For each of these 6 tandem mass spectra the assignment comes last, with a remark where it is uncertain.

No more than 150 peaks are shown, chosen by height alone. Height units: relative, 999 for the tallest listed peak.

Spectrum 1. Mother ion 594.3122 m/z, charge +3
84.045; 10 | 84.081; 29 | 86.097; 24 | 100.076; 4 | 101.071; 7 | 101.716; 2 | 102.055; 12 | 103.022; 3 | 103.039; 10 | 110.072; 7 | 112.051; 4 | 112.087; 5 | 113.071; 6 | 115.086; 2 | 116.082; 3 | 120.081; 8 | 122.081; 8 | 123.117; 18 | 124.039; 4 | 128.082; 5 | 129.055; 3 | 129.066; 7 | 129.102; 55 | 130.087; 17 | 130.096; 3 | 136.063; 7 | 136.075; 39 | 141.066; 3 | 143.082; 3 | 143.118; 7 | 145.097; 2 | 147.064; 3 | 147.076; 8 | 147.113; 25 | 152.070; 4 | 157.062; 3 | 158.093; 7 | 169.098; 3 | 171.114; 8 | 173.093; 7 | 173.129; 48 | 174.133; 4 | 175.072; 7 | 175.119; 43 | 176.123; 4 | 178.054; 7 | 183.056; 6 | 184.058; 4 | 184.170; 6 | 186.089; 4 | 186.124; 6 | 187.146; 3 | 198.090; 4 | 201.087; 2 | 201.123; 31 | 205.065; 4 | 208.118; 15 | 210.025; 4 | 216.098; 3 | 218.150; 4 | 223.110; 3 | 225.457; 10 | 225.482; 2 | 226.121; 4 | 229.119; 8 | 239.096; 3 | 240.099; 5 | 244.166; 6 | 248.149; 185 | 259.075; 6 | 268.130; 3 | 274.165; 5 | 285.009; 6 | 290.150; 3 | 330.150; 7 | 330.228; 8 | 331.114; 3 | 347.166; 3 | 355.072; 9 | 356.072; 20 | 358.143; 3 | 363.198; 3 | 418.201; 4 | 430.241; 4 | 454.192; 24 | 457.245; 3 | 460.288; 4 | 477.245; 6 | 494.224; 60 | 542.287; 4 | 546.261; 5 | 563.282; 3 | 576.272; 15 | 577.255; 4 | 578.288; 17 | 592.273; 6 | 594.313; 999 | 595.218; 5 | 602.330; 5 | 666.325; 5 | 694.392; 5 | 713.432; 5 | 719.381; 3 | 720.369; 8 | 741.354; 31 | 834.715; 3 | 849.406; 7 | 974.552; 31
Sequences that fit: no confident match
Observed mass: 1779.915 Da

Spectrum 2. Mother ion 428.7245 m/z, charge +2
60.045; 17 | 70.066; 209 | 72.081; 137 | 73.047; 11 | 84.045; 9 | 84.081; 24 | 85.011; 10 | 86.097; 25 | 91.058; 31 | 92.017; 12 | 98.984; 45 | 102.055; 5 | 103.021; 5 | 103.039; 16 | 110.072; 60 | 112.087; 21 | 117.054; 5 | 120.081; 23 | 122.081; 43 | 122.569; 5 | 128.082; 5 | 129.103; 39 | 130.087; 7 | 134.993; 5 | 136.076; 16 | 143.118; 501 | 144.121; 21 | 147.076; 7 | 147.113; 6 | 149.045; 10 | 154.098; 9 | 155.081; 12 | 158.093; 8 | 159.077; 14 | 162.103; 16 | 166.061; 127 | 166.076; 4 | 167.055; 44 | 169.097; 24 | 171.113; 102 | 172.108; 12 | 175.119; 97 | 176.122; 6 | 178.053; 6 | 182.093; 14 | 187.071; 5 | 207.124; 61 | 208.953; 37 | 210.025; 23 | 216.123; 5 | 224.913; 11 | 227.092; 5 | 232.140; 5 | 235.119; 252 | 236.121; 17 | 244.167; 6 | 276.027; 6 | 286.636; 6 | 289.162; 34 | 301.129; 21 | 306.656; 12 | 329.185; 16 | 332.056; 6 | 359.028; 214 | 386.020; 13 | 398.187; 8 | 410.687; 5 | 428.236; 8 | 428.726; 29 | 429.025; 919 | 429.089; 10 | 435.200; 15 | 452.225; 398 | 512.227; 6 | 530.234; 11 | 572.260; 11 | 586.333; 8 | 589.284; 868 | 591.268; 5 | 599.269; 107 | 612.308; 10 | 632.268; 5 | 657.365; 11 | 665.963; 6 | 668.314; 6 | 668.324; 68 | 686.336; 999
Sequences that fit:
  AVPHYNR (85%)
Modified residues: none; Theoretical neutral mass: 855.4351 Da; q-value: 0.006; Protein: Large ribosomal subunit protein uL23 (RPL25, P04456); Location: 50-56; Protein's organism: Saccharomyces cerevisiae; Observed mass: 855.434 Da
Assigned peaks: immonium P at 70.066, immonium V at 72.081, immonium H at 110.072, immonium R-17 at 112.087, immonium Y at 136.076, a2 at 143.118, a2 13C at 144.121, y1-17 at 158.093, b2 at 171.113, y1 at 175.119, y1 13C at 176.122, int. PH-28 at 207.124, int. PH at 235.119, int. PH 13C at 236.121, y4-17^2+ at 286.636, y2 at 289.162, int. HY at 301.129, precursor^2+ at 428.726, y3-17 at 435.200, y3 at 452.225, int. PHYN at 512.227, y4-17 at 572.260, y4 at 589.284, y5 at 686.336

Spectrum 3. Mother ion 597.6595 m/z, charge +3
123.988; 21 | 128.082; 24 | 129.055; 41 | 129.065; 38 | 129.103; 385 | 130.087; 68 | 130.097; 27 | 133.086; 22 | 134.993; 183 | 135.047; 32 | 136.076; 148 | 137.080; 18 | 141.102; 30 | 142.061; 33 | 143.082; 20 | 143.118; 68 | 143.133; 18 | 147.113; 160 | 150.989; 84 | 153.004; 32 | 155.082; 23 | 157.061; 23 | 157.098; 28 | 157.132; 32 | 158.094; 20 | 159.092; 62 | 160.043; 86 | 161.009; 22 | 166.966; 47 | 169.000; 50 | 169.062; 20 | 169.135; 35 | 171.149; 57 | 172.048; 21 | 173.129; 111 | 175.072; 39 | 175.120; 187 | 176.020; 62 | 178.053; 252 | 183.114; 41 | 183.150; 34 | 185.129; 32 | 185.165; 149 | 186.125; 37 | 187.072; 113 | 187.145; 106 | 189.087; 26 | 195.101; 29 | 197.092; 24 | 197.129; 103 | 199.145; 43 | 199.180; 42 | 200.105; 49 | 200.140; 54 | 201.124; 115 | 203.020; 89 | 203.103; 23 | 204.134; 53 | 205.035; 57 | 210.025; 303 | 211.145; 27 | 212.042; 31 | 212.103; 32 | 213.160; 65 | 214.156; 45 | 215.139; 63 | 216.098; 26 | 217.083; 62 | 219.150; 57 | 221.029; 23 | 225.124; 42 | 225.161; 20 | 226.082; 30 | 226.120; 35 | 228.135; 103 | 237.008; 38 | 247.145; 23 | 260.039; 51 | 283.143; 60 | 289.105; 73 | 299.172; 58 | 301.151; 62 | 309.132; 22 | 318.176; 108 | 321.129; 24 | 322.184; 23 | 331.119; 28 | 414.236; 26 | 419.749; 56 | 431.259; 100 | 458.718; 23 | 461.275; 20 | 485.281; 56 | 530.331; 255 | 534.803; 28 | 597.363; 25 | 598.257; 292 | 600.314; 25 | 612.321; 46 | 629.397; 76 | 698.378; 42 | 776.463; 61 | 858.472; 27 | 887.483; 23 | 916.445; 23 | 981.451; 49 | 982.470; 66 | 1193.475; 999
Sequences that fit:
  LKNNEVSTEFVVINGK (90%)
Modified residues: none; Theoretical neutral mass: 1789.9574 Da; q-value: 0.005; Protein: Chitin synthase 3 (CHS3, P29465); Location: 235-250; Protein's organism: Saccharomyces cerevisiae; Observed mass: 1789.957 Da
Assigned peaks: y1-18 at 129.103, y1-17 at 130.087, y1 at 147.113, y2-18 at 186.125, y2 at 204.134, b2-17 at 225.161, y3-17 at 301.151, y3 at 318.176, y4-17 at 414.236, y4 at 431.259, y5 at 530.331, y6 at 629.397, b6 at 698.378, y7 at 776.463, y8-18 at 887.483

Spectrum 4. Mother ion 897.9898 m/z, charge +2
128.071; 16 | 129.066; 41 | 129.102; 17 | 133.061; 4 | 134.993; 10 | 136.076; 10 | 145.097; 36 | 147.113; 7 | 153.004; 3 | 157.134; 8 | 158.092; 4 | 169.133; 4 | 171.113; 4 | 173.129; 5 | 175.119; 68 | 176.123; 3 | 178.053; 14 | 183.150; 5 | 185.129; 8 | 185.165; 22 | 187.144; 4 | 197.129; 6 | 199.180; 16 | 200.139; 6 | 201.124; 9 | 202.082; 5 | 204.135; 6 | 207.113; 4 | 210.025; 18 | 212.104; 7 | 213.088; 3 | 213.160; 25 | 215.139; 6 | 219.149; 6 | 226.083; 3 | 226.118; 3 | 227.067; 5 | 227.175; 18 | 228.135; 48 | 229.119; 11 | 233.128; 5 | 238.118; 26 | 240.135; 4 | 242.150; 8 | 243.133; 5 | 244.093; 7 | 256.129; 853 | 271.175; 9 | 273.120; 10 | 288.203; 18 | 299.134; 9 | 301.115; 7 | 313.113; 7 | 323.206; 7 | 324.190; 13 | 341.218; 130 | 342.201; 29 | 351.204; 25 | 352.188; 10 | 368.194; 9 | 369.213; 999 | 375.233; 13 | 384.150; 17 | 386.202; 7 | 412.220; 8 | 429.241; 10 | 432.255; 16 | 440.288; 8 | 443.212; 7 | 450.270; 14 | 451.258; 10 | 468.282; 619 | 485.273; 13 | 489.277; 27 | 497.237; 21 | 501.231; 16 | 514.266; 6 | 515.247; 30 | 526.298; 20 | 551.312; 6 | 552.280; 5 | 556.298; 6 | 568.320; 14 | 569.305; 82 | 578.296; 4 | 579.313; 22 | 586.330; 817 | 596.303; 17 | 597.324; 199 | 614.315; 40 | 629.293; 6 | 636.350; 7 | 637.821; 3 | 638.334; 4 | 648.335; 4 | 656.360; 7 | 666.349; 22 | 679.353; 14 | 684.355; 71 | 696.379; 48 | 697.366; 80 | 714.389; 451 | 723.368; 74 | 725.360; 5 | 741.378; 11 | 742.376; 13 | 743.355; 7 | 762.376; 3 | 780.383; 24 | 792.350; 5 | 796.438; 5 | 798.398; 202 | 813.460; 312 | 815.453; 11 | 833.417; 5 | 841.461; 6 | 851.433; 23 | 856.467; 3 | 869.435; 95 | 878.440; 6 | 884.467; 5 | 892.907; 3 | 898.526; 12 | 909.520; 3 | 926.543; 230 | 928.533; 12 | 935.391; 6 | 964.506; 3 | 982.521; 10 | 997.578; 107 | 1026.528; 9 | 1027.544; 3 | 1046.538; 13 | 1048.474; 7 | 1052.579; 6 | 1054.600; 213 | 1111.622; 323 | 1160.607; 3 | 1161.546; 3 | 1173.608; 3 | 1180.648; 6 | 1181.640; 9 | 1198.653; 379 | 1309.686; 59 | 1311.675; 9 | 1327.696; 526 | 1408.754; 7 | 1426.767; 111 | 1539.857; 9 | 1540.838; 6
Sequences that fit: no peptide assigned
Observed mass: 1793.965 Da

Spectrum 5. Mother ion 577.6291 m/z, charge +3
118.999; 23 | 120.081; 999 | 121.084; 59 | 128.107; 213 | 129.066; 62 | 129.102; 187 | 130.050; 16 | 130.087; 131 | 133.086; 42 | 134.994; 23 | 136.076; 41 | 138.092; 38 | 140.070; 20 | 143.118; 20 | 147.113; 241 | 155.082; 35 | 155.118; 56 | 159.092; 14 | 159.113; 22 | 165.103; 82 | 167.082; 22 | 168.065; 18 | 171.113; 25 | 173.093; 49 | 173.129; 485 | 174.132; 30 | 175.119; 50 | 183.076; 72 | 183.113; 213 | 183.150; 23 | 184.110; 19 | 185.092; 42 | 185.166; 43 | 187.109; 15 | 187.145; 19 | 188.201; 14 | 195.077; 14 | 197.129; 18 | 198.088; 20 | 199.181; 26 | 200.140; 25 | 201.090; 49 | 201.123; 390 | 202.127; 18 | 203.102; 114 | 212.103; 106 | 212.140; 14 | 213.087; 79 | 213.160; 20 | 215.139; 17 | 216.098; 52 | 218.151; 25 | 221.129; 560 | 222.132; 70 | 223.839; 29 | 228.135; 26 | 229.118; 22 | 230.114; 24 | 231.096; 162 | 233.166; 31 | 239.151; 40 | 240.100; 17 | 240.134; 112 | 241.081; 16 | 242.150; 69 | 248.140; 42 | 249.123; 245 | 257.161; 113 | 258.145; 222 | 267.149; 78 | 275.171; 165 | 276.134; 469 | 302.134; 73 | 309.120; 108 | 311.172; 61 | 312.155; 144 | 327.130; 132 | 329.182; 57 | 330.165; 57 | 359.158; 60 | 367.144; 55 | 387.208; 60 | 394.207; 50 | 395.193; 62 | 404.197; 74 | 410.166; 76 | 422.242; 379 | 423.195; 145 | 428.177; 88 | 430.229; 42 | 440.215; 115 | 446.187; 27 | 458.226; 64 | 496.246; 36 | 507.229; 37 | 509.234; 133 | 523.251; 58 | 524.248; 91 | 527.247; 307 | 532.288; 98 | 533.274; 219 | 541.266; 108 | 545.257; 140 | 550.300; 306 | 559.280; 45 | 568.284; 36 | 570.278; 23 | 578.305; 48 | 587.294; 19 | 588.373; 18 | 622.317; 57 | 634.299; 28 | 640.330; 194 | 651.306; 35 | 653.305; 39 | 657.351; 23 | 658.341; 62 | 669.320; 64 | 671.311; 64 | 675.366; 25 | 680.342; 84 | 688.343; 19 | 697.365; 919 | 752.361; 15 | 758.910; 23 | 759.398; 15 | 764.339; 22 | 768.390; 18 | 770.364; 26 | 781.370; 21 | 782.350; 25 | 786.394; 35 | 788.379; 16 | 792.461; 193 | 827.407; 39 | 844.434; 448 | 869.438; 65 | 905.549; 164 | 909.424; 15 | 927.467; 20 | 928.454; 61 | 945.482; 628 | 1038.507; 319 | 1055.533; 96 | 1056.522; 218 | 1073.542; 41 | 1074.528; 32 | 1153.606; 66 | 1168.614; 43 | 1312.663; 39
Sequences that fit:
  VTEAGSLQTFFQFQK (99%)
Modified residues: none; Theoretical neutral mass: 1729.8675 Da; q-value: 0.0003; Protein: Endoplasmic reticulum transmembrane helix translocase (SPF1, P39986); Location: 118-132; Protein's organism: Saccharomyces cerevisiae; Observed mass: 1729.865 Da
Assigned peaks: immonium F at 120.081, immonium F 13C at 121.084, int. AG at 129.066, y1-18 at 129.102, y1-17 at 130.087, y2^2+ at 138.092, y1 at 147.113, a2 at 173.129, a2 13C at 174.132, b2-18 at 183.113, int. AGS-18 at 198.088, b2 at 201.123, b2 13C at 202.127, int. TE-28 at 203.102, int. QT-18 at 212.103, int. TE-18 at 213.087, int. AGS at 216.098, int. TF-28 at 221.129, int. TF-28 13C at 222.132, int. QT at 230.114, int. TE at 231.096, int. LQ at 242.150, int. FQ-28 at 248.140, int. TF at 249.123, y2-18 at 257.161, y2-17 at 258.145, y2 at 275.171, int. FQ at 276.134, int. TEA at 302.134, int. SLQ-18 at 311.172, b3-18 at 312.155, int. SLQ at 329.182, b3 at 330.165, int. TEAG at 359.158, y3 at 422.242, a5 at 430.229, b5-18 at 440.215, b5 at 458.226, int. QTFF at 524.248, b6-18 at 527.247, y4-18 at 532.288, y4-17 at 533.274, b6 at 545.257, y4 at 550.300, b7-18 at 640.330, b7 at 658.341, y5-17 at 680.342, y5 at 697.365, b8-18 at 768.390, b8 at 786.394, y6-17 at 827.407, y6 at 844.434, b9-18 at 869.438, y7-18 at 927.467, y7-17 at 928.454, y7 at 945.482, y8-18 at 1055.533, y8-17 at 1056.522, y8 at 1073.542, y9-18 at 1168.614, y11-18 at 1312.663

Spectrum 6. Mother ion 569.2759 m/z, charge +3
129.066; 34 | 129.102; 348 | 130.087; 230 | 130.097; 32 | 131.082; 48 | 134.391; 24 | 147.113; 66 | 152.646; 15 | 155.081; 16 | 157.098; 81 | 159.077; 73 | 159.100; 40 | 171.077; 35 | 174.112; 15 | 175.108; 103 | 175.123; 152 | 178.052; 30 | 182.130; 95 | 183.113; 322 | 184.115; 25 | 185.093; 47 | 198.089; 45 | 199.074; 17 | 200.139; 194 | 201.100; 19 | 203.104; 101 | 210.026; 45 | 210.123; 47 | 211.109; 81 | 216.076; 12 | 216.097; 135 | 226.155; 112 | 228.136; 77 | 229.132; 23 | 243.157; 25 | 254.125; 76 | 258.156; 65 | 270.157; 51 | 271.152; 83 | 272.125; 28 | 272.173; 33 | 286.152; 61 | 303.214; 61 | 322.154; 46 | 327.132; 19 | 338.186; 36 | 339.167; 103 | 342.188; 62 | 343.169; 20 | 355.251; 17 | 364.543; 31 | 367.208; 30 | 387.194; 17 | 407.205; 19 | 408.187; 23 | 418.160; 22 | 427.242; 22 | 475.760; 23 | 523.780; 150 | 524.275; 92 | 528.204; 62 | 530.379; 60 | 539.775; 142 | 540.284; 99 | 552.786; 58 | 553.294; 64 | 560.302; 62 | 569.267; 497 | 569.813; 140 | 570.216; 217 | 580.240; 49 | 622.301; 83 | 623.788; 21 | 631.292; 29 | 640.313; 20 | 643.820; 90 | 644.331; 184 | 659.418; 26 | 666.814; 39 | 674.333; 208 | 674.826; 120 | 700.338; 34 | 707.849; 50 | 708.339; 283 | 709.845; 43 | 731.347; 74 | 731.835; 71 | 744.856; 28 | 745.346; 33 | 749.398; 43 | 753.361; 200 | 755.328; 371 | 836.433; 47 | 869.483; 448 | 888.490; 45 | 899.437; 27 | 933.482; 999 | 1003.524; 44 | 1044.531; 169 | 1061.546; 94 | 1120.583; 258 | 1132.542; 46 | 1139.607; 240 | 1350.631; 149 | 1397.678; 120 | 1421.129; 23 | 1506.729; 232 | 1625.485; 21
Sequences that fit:
  QVQSQSDPKKEEM(+15.99)R (99%)
Modified residues: oxidation on M13; Theoretical neutral mass: 1704.8101 Da; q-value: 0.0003; Protein: Translation machinery-associated protein 46 (TMA46, Q12000); Location: 40-53; Protein's organism: Saccharomyces cerevisiae; Observed mass: 1704.806 Da
Assigned peaks: a2 at 200.139, b2-18 at 210.123, b2-17 at 211.109, b2 at 228.136, y2-64 at 258.156, y2 at 322.154, b3-18 at 338.186, b3-17 at 339.167, int. SQSD at 418.160, y4 at 580.240, y10-17^2+ at 623.788, b6-18 at 640.313, y11-18^2+ at 666.814, y5 at 708.339, y12-17^2+ at 731.347, b7-18 at 755.328, y6 at 836.433, y7-64 at 869.483, y7 at 933.482, y11 at 1350.631

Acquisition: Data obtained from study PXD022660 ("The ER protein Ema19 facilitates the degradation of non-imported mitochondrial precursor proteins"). Organisms in this study: Chlamydomonas reinhardtii and Saccharomyces cerevisiae. Cleaved with trypsin. Run on Q Exactive HF. Fragments with a clear isotope pattern were recalculated as singly charged ions.